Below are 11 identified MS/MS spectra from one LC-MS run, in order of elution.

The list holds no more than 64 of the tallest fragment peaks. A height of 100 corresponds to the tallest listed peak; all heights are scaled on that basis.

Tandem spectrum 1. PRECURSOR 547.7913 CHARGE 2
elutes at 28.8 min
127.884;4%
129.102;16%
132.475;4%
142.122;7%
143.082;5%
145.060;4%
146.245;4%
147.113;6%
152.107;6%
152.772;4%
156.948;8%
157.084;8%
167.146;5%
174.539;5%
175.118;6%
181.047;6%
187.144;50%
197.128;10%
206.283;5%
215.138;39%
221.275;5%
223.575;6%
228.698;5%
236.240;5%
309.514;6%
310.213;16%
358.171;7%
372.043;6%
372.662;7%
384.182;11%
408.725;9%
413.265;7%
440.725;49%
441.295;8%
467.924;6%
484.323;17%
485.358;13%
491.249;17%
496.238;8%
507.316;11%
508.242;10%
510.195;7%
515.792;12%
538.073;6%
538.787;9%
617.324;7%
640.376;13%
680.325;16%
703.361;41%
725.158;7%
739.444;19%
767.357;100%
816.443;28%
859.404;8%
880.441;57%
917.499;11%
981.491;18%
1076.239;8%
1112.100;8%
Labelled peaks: 767.357: y6; 880.441: y7; 187.144: a2; 440.725: y7^2; 703.361: y6-CH4SO; 215.138: b2; 816.443: y7-CH4SO; 981.491: y8; 491.249: y8^2; 680.325: y5; 129.102: y1-H2O; 310.213: b3-H2O; 515.792: p-CH4SO^2; 384.182: y6^2; 197.128: b2-H2O; 538.787: p-H2O^2; 408.725: y7-CH4SO^2; 147.113: y1
Candidates, best first:
  LTISEEM(ox)KK	high, 99%
Theoretical neutral mass: 1093.5689 Da; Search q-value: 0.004; Residues the ladder does not order: E5-K8

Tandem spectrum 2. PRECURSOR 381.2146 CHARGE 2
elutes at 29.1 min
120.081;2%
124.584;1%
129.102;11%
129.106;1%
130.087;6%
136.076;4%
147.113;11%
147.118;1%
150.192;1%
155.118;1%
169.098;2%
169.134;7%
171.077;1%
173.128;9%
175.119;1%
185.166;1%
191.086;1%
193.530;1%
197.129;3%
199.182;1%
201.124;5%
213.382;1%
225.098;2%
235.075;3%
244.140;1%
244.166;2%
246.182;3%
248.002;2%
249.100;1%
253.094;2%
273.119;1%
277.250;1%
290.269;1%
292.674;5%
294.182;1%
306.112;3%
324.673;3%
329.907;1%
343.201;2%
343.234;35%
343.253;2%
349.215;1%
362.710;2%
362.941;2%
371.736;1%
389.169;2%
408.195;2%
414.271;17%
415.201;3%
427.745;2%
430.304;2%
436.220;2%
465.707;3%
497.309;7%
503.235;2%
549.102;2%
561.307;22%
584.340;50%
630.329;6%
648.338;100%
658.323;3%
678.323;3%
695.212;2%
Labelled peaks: 648.338: y6; 584.340: y6-CH4SO; 343.234: y3; 561.307: y5; 414.271: y4; 129.102: y1-H2O; 147.113: y1; 173.128: a2; 497.309: y5-CH4SO; 169.134: internal PV-CO; 130.087: y1-NH3; 630.329: y6-H2O; 201.124: b2; 292.674: y6-CH4SO^2; 235.075: internal SM(ox); 324.673: y6^2; 197.129: internal PV; 306.112: internal SM(ox)A; 246.182: y2; 415.201: internal M(ox)APV; 169.098: internal AP; 349.215: p-CH4SO^2
Candidates, best first:
  ISM(ox)APVK	high, 99%
Theoretical neutral mass: 760.4153 Da; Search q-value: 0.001; Residues the ladder does not order: none

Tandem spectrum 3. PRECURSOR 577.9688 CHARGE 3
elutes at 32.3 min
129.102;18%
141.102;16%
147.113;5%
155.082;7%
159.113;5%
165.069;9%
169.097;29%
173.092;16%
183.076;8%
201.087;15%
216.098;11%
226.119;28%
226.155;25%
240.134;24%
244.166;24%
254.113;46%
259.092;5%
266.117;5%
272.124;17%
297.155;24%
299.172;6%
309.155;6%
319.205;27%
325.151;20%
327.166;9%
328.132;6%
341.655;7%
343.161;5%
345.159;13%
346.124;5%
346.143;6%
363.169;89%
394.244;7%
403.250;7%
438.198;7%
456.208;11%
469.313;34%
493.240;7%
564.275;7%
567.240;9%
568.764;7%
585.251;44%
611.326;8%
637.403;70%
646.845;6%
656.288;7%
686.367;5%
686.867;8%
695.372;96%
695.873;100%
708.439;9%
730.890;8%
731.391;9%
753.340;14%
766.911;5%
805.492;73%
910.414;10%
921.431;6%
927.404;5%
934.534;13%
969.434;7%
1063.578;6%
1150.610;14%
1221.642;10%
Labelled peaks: 695.873: y14^2+i; 695.372: y14^2; 805.492: y8; 637.403: y6; 254.113: b3-H2O; 585.251: internal PAASEE; 469.313: y4; 169.097: internal AP; 319.205: y6^2; 226.155: y2-H2O; 244.166: y2; 240.134: internal AAP; 325.151: b4-H2O; 129.102: y1-H2O; 272.124: b3; 141.102: internal AP-CO; 173.092: a2; 201.087: b2; 1150.610: y11; 934.534: y9; 456.208: internal PAASE; 1221.642: y12; 731.391: y15^2+i; 708.439: y7; 327.166: internal PAAS; 686.867: y14-H2O^2+i; 611.326: y12^2; 730.890: y15^2; 183.076: b2-H2O; 403.250: y8^2; 564.275: b7-H2O; 394.244: internal PAPK; 493.240: b6-H2O; 646.845: y13^2; 1063.578: y10; 927.404: b10; 686.367: y14-H2O^2; 346.124: internal SEE; 343.161: b4; 147.113: y1; 259.092: internal EE
Candidates, best first:
  EAAAPAASEEPAPAPKPK	high, 99%
Theoretical neutral mass: 1730.8839 Da; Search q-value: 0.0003; Residues the ladder does not order: E1-A2, P13-A14, P15-K16

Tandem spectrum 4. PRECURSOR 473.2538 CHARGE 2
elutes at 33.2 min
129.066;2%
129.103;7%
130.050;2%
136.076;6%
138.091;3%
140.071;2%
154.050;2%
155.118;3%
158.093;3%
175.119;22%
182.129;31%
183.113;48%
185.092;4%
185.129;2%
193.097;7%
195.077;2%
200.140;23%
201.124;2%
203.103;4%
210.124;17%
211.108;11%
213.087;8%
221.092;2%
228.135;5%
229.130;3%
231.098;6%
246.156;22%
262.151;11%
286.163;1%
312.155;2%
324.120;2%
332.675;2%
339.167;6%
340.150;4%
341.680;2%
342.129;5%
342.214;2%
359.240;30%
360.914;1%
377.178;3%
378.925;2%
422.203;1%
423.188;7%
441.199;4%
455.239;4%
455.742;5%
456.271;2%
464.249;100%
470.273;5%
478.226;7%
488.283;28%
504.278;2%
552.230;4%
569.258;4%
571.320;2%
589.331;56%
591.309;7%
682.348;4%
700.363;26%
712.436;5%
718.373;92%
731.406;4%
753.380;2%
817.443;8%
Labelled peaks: 464.249: p-H2O^2; 718.373: y6; 589.331: y5; 359.240: y3; 488.283: y4; 200.140: a2; 246.156: y2; 175.119: y1; 210.124: b2-H2O; 211.108: b2-NH3; 213.087: internal ET-H2O; 817.443: y7; 339.167: b3-H2O; 231.098: internal ET; 228.135: b2; 470.273: y4-H2O; 682.348: b6-H2O; 340.150: b3-NH3; 569.258: b5-H2O; 203.103: internal ET-CO; 441.199: b4-NH3; 158.093: y1-NH3; 229.130: y2-NH3; 571.320: y5-H2O; 342.214: y3-NH3; 185.129: internal LA; 753.380: b7-H2O; 286.163: y5-H2O^2
Candidates, best first:
  QVETELAR	high, 99%
Theoretical neutral mass: 944.4927 Da; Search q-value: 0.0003; Residues the ladder does not order: none

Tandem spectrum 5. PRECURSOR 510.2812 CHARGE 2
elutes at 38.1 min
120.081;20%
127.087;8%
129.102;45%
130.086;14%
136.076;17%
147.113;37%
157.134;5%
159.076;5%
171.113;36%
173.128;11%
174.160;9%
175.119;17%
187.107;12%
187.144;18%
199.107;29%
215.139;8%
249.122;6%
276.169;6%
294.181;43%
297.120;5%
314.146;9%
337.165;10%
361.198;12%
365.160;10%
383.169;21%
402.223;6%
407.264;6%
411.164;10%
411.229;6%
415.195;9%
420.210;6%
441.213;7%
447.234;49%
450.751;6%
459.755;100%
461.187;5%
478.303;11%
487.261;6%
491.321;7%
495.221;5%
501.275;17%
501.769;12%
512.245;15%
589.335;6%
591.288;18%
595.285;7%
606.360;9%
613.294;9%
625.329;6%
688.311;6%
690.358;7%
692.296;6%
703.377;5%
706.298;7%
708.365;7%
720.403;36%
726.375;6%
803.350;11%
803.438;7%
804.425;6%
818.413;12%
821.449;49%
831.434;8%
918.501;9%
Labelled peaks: 459.755: y8^2; 821.449: y7; 129.102: y1-H2O; 294.181: y2; 147.113: y1; 171.113: a2; 720.403: y6; 199.107: b2; 120.081: imm F; 501.275: p-H2O^2; 512.245: internal PTNQA; 130.086: y1-NH3; 501.769: p-NH3^2; 478.303: y4; 606.360: y5; 918.501: y8; 613.294: b6; 415.195: internal TNQA; 314.146: internal NQA; 595.285: b6-H2O; 708.365: b7-H2O; 803.438: y7-H2O; 402.223: y7-H2O^2; 589.335: y5-NH3; 411.229: y7^2; 407.264: y3; 726.375: b7; 625.329: internal PTNQAI; 450.751: y8-H2O^2; 276.169: y2-H2O; 804.425: y7-NH3; 703.377: y6-NH3
Candidates, best first:
  TPTNQAIFK	high, 99%
Theoretical neutral mass: 1018.5447 Da; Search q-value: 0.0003; Residues the ladder does not order: none

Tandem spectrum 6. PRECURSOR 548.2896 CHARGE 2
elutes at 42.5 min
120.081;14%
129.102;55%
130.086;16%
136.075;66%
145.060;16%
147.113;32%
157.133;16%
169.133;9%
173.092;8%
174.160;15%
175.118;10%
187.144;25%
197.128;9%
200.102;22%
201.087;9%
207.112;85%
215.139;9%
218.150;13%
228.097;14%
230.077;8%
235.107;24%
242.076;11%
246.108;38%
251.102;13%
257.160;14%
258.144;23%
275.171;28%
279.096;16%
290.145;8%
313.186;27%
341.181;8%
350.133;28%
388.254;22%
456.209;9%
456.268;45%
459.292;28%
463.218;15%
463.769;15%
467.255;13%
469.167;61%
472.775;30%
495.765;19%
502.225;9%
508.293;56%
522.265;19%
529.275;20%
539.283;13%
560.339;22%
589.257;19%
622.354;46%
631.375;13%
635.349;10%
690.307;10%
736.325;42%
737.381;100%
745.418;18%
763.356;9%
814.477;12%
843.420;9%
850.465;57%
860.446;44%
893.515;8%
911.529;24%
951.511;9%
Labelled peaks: 737.381: y6; 136.075: imm Y; 850.465: y7; 129.102: y1-H2O; 622.354: y5; 246.108: b3; 147.113: y1; 459.292: y4; 275.171: y2; 350.133: internal DYA; 313.186: internal AIQ; 258.144: y2-NH3; 388.254: y3; 495.765: y9-H2O^2; 145.060: b2; 130.086: y1-NH3; 463.218: internal LDYA; 257.160: y2-H2O; 228.097: b3-H2O; 467.255: y8-H2O^2; 539.283: p-H2O^2; 690.307: b7-H2O; 951.511: y8; 456.209: b5-H2O; 341.181: b4-H2O
Candidates, best first:
  SGTLDYAIQK	high, 99%
Theoretical neutral mass: 1094.5608 Da; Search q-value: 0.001; Residues the ladder does not order: S1-G2

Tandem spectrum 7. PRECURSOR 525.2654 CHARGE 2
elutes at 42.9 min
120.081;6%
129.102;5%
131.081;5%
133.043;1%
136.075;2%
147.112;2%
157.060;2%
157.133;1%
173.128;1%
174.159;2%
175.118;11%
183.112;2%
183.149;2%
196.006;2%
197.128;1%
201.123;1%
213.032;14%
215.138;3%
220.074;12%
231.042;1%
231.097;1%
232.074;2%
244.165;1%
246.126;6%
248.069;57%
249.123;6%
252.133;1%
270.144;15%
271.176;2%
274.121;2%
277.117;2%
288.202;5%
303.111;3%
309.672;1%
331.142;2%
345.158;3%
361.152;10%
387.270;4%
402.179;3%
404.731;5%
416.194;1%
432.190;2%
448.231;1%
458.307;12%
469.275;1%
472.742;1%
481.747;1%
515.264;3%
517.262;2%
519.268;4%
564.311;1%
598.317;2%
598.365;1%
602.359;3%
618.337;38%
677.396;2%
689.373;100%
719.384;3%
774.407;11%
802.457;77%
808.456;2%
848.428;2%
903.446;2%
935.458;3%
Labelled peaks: 689.373: y6; 802.457: y7; 248.069: b2; 618.337: y5; 220.074: a2; 458.307: y4; 175.118: y1; 361.152: b3; 246.126: internal C(cam)I-CO; 288.202: y2; 387.270: y3; 402.179: internal AC(cam)AV; 303.111: internal AC(cam)A; 345.158: internal C(cam)IA; 274.121: internal C(cam)I; 271.176: y2-NH3; 232.074: internal AC(cam); 432.190: b4; 331.142: internal C(cam)AV; 133.043: imm C(cam); 481.747: y8^2; 416.194: internal IAC(cam)A; 309.672: y5^2
Candidates, best first:
  SC(cam)IAC(cam)AVIR	high, 99%
Theoretical neutral mass: 1048.5158 Da; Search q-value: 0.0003; Residues the ladder does not order: none
Likely interfering peptide: LSETVAIC(cam)R, charge 2, m/z 524.78; its peaks: 201.123: b2; 448.231: y3; 519.268: y4; 719.384: y6; 848.428: y7; 935.458: y8

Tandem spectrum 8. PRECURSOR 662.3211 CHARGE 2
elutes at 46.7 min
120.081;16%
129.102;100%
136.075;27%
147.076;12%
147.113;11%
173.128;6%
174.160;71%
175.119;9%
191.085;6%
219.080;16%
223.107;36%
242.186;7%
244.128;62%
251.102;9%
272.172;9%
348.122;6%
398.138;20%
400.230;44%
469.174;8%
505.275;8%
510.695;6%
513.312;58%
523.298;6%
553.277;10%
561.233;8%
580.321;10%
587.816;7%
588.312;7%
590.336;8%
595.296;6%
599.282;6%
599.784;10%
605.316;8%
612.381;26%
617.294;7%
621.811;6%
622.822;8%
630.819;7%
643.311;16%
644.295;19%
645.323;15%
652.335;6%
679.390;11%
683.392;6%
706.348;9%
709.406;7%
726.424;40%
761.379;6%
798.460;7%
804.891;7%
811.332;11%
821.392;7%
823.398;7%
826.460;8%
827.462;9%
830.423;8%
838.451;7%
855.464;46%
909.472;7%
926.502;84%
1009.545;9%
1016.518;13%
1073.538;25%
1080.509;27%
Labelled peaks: 926.502: y8; 244.128: y2; 513.312: y4; 855.464: y7; 400.230: y3; 726.424: y6; 223.107: a2; 136.075: imm Y; 1080.509: b9; 612.381: y5; 1073.538: y9; 398.138: b3; 219.080: internal M(ox)A; 1016.518: b9-CH4SO; 147.076: y1; 811.332: b7; 1009.545: y9-CH4SO; 251.102: b2; 469.174: b4; 909.472: y8-NH3; 348.122: internal M(ox)AE; 191.085: internal M(ox)A-CO
Candidates, best first:
  SYM(ox)AENVLRPQ	high, 99%
Theoretical neutral mass: 1322.6289 Da; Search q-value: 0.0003; Residues the ladder does not order: S1-Y2

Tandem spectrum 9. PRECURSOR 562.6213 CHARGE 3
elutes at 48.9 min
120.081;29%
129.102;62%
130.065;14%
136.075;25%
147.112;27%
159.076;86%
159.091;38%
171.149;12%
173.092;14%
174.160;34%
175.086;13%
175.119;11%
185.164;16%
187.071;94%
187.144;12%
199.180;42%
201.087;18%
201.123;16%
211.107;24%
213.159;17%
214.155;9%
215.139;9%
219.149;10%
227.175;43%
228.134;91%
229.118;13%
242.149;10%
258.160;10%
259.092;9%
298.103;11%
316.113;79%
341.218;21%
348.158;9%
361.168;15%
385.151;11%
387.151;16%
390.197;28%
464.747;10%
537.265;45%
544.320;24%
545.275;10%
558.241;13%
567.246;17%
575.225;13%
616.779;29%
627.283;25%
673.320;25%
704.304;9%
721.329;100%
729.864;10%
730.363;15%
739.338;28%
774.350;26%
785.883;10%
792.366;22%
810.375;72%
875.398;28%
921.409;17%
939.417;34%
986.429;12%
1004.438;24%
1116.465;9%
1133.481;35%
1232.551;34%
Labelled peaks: 228.134: b2; 129.102: y1-H2O; 1133.481: y9; 1232.551: y10; 616.779: y10^2; 120.081: imm F; 875.398: y7; 147.112: y1; 774.350: y6; 627.283: y5; 673.320: y11^2; 1004.438: y8; 211.107: b2-NH3; 341.218: b3; 567.246: y9^2; 730.363: y12^2+i; 558.241: y9-H2O^2; 986.429: y8-H2O; 729.864: y12^2; 1116.465: y9-NH3
Candidates, best first:
  VQIIVEETFDNNHK	high, 99%
Theoretical neutral mass: 1684.8420 Da; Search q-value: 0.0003; Residues the ladder does not order: V1-Q2, D10-H13

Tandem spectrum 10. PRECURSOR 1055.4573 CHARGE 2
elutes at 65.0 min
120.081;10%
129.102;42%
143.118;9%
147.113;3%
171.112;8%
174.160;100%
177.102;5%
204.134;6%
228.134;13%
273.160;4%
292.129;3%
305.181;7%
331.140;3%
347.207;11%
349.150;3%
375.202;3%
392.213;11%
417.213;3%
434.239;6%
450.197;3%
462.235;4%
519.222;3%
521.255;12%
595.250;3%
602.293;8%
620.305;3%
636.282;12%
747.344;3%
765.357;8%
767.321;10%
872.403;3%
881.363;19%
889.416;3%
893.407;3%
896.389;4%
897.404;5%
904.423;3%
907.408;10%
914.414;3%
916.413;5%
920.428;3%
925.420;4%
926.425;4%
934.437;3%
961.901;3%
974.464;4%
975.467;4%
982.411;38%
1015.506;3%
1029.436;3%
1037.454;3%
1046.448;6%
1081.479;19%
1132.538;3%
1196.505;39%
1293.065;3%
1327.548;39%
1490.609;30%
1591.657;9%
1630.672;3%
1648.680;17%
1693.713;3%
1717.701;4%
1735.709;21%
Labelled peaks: 129.102: y1-H2O; 1196.505: y11; 1327.548: y12; 982.411: y9; 1490.609: y13; 1735.709: y16; 1081.479: y10; 881.363: y8; 1648.680: y15; 228.134: b3; 636.282: y6; 521.255: y5; 347.207: a4; 392.213: y4; 767.321: y7; 120.081: imm F; 1591.657: y14; 143.118: a2; 602.293: b7-H2O; 765.357: b8-H2O; 171.112: b2; 305.181: y3; 434.239: a5; 204.134: y2; 1046.448: p-H2O^2; 896.389: b9-H2O; 1717.701: y16-H2O; 462.235: b5; 375.202: b4; 292.129: internal GFS; 1630.672: y15-H2O; 1029.436: b10; 349.150: internal GFSG; 620.305: b7; 914.414: b9; 147.113: y1
Candidates, best first:
  GIGFSGTYMDVTNMDESTGK	high, 99%
Theoretical neutral mass: 2108.9031 Da; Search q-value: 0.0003; Residues the ladder does not order: G1-I2

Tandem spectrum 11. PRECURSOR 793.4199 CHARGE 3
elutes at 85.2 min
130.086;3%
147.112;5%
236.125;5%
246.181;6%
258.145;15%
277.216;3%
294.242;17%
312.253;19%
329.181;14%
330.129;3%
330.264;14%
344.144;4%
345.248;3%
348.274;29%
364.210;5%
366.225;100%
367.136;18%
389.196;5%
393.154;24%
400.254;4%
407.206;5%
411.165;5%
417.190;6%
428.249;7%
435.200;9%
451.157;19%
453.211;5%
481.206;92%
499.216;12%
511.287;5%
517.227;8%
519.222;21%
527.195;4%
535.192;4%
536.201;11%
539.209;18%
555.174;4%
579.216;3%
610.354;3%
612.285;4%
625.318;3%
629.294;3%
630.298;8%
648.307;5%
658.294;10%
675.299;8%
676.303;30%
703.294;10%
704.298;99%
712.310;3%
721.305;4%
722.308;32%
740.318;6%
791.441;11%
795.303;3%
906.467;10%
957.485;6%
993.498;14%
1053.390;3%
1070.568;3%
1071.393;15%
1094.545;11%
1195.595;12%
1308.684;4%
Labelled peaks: 258.145: b3; 329.181: b4; 993.498: y9; 1195.595: y11; 1094.545: y10; 791.441: y7; 906.467: y8; 428.249: b5; 957.485: b10; 246.181: y2; 147.112: y1; 400.254: a5; 1308.684: y12; 610.354: b7-H2O; 1070.568: b11; 345.248: y3; 130.086: y1-NH3
Candidates, best first:
  SGLAVSIVDDLLTTSDGQNFVVK	fairly high, 90%
Theoretical neutral mass: 2377.2377 Da; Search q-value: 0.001; Residues the ladder does not order: S1-L3, S6-D10, G17-F20

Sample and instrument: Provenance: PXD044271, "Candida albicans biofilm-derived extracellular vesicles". Sample organism: Candida albicans. Biofilm EVs (20 µg protein) lysed in SDS with sonication, TCA precipitated, SP3 bead cleanup, DTT/IAA, Trypsin/Lys-C digestion; nanoLC (PepMap C18) coupled to Q Exactive, data-dependent MS/MS, Mascot search against Swiss-Prot Fungi. Recorded for this sample: strain: SC5314; material: biofilm-derived extracellular vesicles; medium: RPMI 1640 with HEPES; time: 48 h biofilm growth. The protease used was trypsin. The data come from Q Exactive HF.